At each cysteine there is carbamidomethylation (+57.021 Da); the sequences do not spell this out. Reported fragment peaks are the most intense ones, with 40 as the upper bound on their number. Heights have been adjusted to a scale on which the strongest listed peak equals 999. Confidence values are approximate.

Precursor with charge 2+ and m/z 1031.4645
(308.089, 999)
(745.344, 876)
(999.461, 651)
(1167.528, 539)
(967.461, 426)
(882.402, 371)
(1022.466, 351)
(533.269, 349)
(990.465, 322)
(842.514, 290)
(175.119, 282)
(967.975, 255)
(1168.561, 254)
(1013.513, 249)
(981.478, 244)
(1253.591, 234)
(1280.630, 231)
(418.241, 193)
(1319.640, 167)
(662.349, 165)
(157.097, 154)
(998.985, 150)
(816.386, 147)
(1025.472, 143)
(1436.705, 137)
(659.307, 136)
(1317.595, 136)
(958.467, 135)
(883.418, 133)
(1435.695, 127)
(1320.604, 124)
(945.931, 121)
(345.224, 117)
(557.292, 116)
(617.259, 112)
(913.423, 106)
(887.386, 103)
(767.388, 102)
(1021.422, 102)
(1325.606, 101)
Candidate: EM(+15.99)ASSM(+15.99)LIGEVHPDDRDK
Chance of being right: 0.90
PTMs: oxidation on M2 and oxidation on M6
Elemental formula: C83H136N24O33S2
Explained intensity: 37%
Bond coverage: 7 of 17
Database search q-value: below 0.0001
Source protein: Cytochrome b5 (cyb5a, Q7T341)
Location: 76-93
Taxon: Danio rerio
Measured neutral mass: 2060.914 Da
Stretches of unproven order: E1-L7, G9-E10, P13-D14, R16-K18
Peak labels:
- y6, 745.344
- y10, 1167.528
- y7, 882.402
- precursor-H2O(2+), 1022.466
- y4, 533.269
- y8, 981.478
- b12-CH4SO, 1253.591
- y11, 1280.630
- y3, 418.241
- b12(2+), 659.307
- b12, 1317.595

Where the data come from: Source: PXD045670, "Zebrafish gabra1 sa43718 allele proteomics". The sample comes from Danio rerio. Conditions of this sample: material: whole brain homogenate. Proteolysis: trypsin. Spectrometer: Q Exactive.